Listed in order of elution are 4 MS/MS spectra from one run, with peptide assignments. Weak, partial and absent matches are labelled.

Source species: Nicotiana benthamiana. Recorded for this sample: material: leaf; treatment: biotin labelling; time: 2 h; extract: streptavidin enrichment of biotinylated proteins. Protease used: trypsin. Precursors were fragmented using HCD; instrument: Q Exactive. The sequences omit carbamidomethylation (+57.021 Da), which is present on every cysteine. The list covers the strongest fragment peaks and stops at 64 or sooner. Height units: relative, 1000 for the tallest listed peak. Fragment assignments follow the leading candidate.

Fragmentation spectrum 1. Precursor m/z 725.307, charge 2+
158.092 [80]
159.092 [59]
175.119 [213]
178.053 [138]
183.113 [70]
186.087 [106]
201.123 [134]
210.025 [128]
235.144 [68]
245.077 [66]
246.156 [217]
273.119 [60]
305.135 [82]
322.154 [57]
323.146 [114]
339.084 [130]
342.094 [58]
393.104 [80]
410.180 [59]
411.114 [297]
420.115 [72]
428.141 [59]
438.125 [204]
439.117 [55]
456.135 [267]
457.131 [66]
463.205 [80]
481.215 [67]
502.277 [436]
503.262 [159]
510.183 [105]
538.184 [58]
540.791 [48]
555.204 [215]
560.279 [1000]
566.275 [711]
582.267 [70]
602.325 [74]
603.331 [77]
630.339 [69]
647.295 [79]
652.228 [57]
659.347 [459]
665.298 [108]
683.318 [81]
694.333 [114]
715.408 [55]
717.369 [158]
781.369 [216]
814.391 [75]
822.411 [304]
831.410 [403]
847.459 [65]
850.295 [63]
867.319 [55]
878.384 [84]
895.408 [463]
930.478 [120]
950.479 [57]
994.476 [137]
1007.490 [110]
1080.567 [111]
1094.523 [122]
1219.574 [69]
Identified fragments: 175.12 (y1 +R); 322.15 (y2 +M(ox)); 566.28 (y4 +PF); 694.33 (y5 +Q); 781.37 (y6 +S); 895.41 (y7 +N); 994.48 (y8 +V); 342.09 (b3 +D(-h2o)DE); 456.14 (b4 +N); 555.20 (b5 +V); 158.09 (y1-NH3); 502.28 (y4-CH4SO); 630.34 (y5-CH4SO); 717.37 (y6-CH4SO); 831.41 (y7-CH4SO); 878.38 (y7-NH3); 930.48 (y8-CH4SO); 438.13 (b4-H2O); 428.14 (a4)
First choice: D(-h2o)DENVNSQPFM(ox)R - 0.40; or DD(-h2o)ENVNSQPFM(ox)R - 0.40; or DDE(-h2o)NVNSQPFM(ox)R - 0.10

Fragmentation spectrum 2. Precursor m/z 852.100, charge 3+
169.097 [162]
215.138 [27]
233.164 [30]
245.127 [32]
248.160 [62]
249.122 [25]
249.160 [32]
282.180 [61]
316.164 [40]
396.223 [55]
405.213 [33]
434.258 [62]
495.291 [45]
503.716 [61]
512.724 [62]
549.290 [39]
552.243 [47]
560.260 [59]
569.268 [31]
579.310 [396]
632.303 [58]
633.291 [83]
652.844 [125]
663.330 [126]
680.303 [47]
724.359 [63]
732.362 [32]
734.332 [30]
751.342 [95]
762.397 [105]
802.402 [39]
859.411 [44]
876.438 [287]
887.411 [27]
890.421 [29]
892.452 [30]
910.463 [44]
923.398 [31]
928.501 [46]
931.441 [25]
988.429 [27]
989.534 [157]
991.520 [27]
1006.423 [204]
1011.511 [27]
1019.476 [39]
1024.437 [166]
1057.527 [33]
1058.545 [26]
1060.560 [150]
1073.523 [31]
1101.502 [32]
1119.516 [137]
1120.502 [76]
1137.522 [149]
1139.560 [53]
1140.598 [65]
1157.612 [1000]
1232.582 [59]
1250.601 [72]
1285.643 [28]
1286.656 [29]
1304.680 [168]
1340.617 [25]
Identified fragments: 248.16 (y2 +TK); 434.26 (y4 +SV); 549.29 (y5 +D); 663.33 (y6 +N); 762.40 (y7 +V); 876.44 (y8 +N); 1060.56 (y10 +AI); 1157.61 (y11 +P); 579.31 (y11^2); 1304.68 (y12 +F); 652.84 (y12^2); 1139.56 (y21^2); 405.21 (b3 +LYQ); 552.24 (b4 +M(ox)); 680.30 (b5 +Q); 751.34 (b6 +A); 923.40 (b8 +N(deam)G); 1024.44 (b9 +T); 1137.52 (b10 +L); 1250.60 (b11 +L); 859.41 (y8-NH3); 1006.42 (b9-H2O); 1073.52 (b10-CH4SO); 1119.52 (b10-H2O); 1120.50 (b10-NH3); 249.16 (a2); 169.10 (int. PA); 215.14 (int. TL); 245.13 (int. FP); 282.18 (int. PAI); 316.16 (int. FPA); 396.22 (int. PAIN); 495.29 (int. PAINV)
First choice: LYQM(ox)QAN(deam)GTLLFPAINVNDSVTK - 0.95

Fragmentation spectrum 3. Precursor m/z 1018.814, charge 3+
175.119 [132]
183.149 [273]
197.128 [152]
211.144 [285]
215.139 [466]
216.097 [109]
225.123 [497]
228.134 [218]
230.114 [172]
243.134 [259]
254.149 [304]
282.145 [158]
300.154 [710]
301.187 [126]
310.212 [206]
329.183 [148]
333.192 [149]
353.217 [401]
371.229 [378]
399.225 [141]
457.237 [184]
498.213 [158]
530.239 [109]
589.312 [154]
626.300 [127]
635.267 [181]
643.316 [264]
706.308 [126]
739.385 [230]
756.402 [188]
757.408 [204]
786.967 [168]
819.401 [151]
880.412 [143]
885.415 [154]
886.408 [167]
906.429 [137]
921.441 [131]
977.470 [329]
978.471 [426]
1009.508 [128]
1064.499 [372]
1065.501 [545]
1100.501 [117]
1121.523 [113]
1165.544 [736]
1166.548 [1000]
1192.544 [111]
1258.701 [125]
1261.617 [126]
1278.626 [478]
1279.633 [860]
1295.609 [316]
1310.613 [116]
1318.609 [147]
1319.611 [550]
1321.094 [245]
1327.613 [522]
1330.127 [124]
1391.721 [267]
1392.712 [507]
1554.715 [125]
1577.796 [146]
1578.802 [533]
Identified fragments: 175.12 (y1 +R); 498.21 (y3 +YC); 635.27 (y4 +H); 706.31 (y5 +A); 819.40 (y6 +L); 906.43 (y7 +S); 1121.52 (y9 +NT); 1192.54 (y10 +A); 1554.72 (y14); 1100.50 (y19^2); 243.13 (b2 +EL); 300.15 (b3 +G); 399.23 (b4 +V); 1319.61 (y23-H2O^2); 225.12 (b2-H2O); 282.15 (b3-H2O); 1166.55 (b22-NH3^2); 215.14 (a2); 371.23 (a4); 216.10 (int. TGG); 254.15 (int. GVP); 310.21 (int. VPI); 329.18 (int. LTGG)
First choice: ELGVPIVM(ox)H(ox)DYLTGGFTANTSLAHYCR - 0.60; or something else - 0.40

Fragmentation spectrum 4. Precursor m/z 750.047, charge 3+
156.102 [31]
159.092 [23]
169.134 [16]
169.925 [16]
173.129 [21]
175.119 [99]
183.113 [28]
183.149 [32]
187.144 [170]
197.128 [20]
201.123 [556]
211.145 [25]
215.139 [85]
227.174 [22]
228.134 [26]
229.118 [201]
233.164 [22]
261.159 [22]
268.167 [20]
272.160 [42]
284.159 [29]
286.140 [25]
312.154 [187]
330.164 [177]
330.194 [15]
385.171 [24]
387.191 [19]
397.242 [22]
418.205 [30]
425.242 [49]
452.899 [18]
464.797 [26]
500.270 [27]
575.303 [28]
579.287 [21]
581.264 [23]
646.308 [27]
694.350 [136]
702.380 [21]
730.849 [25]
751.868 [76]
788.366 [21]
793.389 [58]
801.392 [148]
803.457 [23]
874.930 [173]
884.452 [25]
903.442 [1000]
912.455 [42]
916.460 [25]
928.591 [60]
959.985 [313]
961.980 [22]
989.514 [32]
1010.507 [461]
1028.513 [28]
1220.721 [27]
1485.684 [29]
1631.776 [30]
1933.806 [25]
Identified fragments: 175.12 (y1 +R); 418.21 (y3 +QD); 646.31 (y5 +VE); 793.39 (y6 +F); 581.26 (y9^2 +RD(-h2o)D); 694.35 (y11^2 +LL); 751.87 (y12^2 +D); 801.39 (y13^2 +V); 874.93 (y14^2 +F); 903.44 (y15^2 +G); 959.99 (y16^2 +L); 1010.51 (y17^2 +T); 229.12 (b2 +DI); 330.16 (b3 +T); 500.27 (b5 +LG); 1485.68 (y12-NH3); 312.15 (b3-H2O); 425.24 (b4-H2O); 1028.51 (b18-H2O^2); 201.12 (a2); 187.14 (int. IT-CO); 197.13 (int. IT-H2O); 215.14 (int. IT); 227.17 (int. LL); 272.16 (int. TLG)
First choice: DITLGFVDLLRD(-h2o)DFVEQDR - 0.45; or DITLGFVDLLRDD(-h2o)FVEQDR - 0.45